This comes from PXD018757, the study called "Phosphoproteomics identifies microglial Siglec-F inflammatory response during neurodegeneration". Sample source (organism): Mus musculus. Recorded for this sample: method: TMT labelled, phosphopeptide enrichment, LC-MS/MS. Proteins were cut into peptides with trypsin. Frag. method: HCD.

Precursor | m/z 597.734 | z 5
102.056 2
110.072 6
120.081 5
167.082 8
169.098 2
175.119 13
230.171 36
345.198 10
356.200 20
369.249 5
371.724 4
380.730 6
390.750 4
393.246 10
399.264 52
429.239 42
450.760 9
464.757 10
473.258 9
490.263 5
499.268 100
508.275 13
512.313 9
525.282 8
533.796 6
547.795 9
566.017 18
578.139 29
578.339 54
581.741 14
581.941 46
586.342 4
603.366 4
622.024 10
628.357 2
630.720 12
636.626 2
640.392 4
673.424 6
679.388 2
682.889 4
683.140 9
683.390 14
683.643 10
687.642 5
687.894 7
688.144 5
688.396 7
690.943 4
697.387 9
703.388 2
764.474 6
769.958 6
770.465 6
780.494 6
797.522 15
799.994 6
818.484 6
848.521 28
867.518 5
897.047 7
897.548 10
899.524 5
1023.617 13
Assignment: (tmt)-DQLRDAS(ph)PPPAFK(tmt)PEPPK(tmt)AR
ID confidence: 99%
Mods: a TMT 6/10/11-plex tag on the N-terminus, phosphorylation on S7, a TMT 6/10/11-plex tag on K13 and a TMT 6/10/11-plex tag on K18 | Formula: C123[13C]12H218N32[15N]3O38P | Calculated mass: 2983.6253 Da | Matched intensity: 66% | Cleavages seen: 15 of 19 | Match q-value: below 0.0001 | Protein: Tight junction protein 2 (Tjp2, Q9Z0U1) | Protein's organism: Mus musculus | Precursor neutral mass: 2983.634 Da
Matched peaks:
b(7)-H3PO4++	499.268
precursor-H3PO4^5 iso1	578.339
y(5)++	399.264
b(5)++	429.239
intact tag	230.171
precursor-H3PO4^5	578.139
y(11)++	848.521
y(11)+++	566.017
y(5)+	797.522
y(1)+	175.119
y(7)+	1023.617
y(13)+++	630.720
b(1)+	345.198
b(6)++	464.757
y(12)++ iso1	897.548
y(7)++	512.313
b(2)+	473.258
b(8)-H3PO4++	547.795
y(12)++	897.047
y(9)++	764.474
y(5)-NH3+	780.494
internal PAFK(tmt)	673.424
y(10)++	799.994
internal PAFK(tmt)PE	899.524
imm(F)	120.081
b(4)++	371.724
y(5)-NH3++	390.750
y(8)++	690.943
b(3)+	586.342
internal PA	169.098
imm(E)	102.056